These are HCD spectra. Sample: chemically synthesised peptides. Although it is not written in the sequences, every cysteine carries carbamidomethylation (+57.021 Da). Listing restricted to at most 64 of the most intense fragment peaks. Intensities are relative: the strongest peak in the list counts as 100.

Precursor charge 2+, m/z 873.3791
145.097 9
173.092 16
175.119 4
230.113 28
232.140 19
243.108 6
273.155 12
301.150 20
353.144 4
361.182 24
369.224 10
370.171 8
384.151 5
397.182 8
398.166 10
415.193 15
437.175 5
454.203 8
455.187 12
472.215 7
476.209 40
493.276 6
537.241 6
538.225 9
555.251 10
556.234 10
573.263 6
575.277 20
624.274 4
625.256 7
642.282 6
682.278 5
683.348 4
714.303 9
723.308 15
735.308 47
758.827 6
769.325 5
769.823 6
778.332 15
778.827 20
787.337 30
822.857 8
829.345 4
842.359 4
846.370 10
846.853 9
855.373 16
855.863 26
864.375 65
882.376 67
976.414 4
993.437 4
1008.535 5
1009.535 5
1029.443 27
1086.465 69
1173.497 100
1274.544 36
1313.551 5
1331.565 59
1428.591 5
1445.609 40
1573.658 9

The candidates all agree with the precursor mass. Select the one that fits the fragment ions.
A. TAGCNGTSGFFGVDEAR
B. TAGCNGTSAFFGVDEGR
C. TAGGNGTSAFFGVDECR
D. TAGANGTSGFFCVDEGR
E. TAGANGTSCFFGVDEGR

Answer: D
Matched b and y ions per candidate: 7 for A, 11 for B, 11 for C, 25 for D and 21 for E.

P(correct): 0.99
Peak assignments: 145.097 is a2, 173.092 is b2, 175.119 is y1, 230.113 is b3, 232.140 is y2, 243.108 is internal GAN, 273.155 is a4, 301.150 is b4, 361.182 is y3, 397.182 is b5-H2O, 398.166 is b5-NH3, 415.193 is b5, 454.203 is b6-H2O, 455.187 is b6-NH3, 472.215 is b6, 476.209 is y4, 555.251 is b7-H2O, 556.234 is b7-NH3, 573.263 is b7, 575.277 is y5, 642.282 is b8-H2O, 714.303 is y13-H2O^2+, 723.308 is y13^2+, 735.308 is y6, 758.827 is y14^2+, 778.332 is y15-H2O^2+, 778.827 is y15-NH3^2+, 787.337 is y15^2+, 822.857 is y16^2+, 846.370 is b10-H2O, 864.375 is b10, 882.376 is y7, 993.437 is b11-H2O, 1029.443 is y8, 1086.465 is y9, 1173.497 is y10, 1274.544 is y11, 1313.551 is y12-H2O, 1331.565 is y12, 1428.591 is y13-NH3, 1445.609 is y13, 1573.658 is y15